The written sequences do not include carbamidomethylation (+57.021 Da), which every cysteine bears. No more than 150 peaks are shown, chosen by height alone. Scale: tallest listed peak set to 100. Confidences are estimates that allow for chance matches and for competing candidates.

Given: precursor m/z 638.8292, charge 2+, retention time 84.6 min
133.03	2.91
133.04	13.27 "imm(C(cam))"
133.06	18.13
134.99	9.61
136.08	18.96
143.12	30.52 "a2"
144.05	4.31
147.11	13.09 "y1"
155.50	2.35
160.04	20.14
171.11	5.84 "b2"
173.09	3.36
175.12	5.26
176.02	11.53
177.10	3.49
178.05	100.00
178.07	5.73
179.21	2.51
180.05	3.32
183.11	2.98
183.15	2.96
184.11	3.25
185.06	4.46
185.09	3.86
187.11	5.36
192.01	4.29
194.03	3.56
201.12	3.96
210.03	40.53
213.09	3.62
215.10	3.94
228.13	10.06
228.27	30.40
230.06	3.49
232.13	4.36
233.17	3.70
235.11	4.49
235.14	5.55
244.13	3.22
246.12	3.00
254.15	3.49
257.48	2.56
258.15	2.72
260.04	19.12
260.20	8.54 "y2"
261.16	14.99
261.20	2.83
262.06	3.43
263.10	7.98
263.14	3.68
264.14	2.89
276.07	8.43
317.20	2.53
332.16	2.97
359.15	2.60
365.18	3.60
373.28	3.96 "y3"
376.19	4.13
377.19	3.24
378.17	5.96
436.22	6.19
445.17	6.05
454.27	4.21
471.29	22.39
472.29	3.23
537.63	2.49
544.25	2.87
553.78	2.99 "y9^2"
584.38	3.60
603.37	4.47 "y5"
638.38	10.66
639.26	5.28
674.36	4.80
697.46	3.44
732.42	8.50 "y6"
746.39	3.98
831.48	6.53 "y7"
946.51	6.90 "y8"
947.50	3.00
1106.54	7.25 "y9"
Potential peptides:
#1 GICDVETELLK: 0.99
PTMs: only the fixed ones
Cleavages seen: 8 of 10
Source protein: Sarcosine dehydrogenase, mitochondrial (DBV15_04699, A0A4S2K8N2)
Location: 99-109
Residues whose order the peaks leave open: G1-I2, T7-E8

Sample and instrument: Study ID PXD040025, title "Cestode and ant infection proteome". The sample was taken from Temnothorax nylanderi. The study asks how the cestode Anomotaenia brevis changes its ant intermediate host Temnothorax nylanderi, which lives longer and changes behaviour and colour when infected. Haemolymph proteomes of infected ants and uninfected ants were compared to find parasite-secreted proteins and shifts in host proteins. Haemolymph in ammonium bicarbonate, reduced (DTT), alkylated (iodoacetamide), LysC/trypsin digested, C18 StageTip; nanoLC 50 cm C18, 90 min gradient, Orbitrap Exploris 480 Top20 DDA with HCD. Digestion protease: trypsin. Frag. method: HCD.